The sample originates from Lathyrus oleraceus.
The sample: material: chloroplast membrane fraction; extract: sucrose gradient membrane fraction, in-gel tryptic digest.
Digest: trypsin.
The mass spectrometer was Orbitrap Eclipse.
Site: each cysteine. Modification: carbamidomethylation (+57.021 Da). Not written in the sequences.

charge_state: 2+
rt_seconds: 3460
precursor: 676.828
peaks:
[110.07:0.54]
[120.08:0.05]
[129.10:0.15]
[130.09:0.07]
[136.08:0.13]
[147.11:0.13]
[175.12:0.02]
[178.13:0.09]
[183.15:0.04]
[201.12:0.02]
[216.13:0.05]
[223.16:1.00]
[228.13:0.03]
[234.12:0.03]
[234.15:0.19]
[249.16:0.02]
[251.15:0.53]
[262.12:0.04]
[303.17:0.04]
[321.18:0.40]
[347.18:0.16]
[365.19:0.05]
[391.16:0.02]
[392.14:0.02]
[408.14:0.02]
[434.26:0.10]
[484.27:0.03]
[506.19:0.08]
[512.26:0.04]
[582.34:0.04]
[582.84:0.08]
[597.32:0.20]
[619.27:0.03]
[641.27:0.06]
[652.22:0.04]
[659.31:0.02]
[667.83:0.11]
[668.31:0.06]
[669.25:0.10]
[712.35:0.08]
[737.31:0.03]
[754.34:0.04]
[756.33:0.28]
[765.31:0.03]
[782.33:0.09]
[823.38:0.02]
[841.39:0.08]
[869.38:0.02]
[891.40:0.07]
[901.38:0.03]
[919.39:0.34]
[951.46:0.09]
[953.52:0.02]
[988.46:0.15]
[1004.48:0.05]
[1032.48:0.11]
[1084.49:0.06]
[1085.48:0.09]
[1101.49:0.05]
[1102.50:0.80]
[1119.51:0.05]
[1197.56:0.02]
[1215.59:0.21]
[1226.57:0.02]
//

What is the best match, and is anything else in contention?
1) HINFEDYISSK	99%

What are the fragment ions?
223.16: a_2
1102.50: y_9
110.07: immonium H
251.15: b_2
321.18: y_3
919.39: b_7
756.33: b_6
1215.59: y_10
597.32: y_5
234.15: y_2
347.18: b_3-H2O
129.10: y_1-H2O
988.46: y_8
136.08: immonium Y
147.11: y_1
1032.48: b_8
667.83: precursor-H2O++
434.26: y_4
1085.48: y_9-NH3
712.35: y_6
841.39: y_7
506.19: NFED internal
891.40: a_7
130.09: y_1-NH3
1084.49: y_9-H2O
668.31: precursor-NH3++
216.13: y_2-H2O
365.19: b_3
1004.48: a_8
120.08: immonium F
1119.51: b_9
1101.49: b_9-H2O
512.26: b_4
262.12: NF internal
303.17: y_3-H2O
901.38: b_7-H2O
234.12: NF-CO internal
484.27: a_4
228.13: IN internal
823.38: y_7-H2O
201.12: IS internal
391.16: NFE internal
408.14: EDY internal
392.14: FED internal